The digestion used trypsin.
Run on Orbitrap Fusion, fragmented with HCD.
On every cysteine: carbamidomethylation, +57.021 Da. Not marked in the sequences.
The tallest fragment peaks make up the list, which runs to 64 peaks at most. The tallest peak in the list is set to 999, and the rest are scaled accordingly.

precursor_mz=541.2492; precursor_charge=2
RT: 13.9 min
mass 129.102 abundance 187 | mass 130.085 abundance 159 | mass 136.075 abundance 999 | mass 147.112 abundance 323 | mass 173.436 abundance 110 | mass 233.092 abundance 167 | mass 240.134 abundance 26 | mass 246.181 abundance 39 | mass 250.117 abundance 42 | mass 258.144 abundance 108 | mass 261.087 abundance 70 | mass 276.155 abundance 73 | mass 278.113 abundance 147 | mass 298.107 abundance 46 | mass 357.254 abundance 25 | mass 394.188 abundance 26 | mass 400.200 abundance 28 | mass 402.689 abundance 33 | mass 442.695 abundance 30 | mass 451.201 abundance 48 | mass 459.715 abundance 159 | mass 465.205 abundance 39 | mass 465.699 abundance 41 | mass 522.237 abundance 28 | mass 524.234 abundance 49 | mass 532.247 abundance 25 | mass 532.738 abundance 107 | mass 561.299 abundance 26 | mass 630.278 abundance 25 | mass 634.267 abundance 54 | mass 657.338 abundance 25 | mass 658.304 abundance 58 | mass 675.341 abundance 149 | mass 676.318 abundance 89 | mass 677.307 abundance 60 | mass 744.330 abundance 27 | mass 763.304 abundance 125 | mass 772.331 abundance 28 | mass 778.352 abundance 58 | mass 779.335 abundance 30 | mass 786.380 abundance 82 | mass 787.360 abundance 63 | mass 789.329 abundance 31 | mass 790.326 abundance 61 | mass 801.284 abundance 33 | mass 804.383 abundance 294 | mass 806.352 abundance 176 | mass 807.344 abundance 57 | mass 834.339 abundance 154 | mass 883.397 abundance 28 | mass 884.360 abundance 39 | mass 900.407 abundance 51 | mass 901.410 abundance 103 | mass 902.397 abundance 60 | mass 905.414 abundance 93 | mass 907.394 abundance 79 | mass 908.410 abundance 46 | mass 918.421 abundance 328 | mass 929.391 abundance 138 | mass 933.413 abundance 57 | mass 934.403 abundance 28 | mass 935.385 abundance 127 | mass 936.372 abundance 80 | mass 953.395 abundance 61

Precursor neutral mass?
Neutral mass = 2 × (m/z − 1.00728) = 1080.484 Da.

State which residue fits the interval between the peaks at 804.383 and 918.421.
Gap: 114.038 | Match: asparagine (N) | Residue mass: 114.043

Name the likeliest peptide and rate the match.
YNENREEK [99%]

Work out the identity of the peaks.
Y immonium	136.075
y7	918.421
y1	147.112
y6	804.383
y1-H2O	129.102
b6	806.352
y7++	459.715
y1-NH3	130.085
y5	675.341
b2	278.113
b7	935.385
y2-H2O	258.144
p-NH3++	532.738
y7-NH3	901.410
y6-H2O	786.380
a7	907.394
y2	276.155
b2-NH3	261.087
y6-NH3	787.360
b5	677.307
y5-NH3	658.304
a6	778.352
y7-H2O	900.407
y7-NH3++	451.201
a2	250.117
y6++	402.689
b6-NH3	789.329
y4	561.299
y6-NH3++	394.188
p-H2O++	532.247
y5-H2O	657.338

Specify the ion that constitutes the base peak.
You are looking at Y immonium at m/z 136.075, which corresponds to the immonium ion of tyrosine.

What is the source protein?
2-hydroxyglutaryl-CoA dehydratase D-component (hgdB, D5RC19), residues 170 to 177.

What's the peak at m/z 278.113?
At m/z 278.113 the ion is b2, which denotes the first 2 residues (YN), charge 1+.

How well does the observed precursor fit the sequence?
With a calculated m/z of 541.2491, the error comes to +0.2 ppm.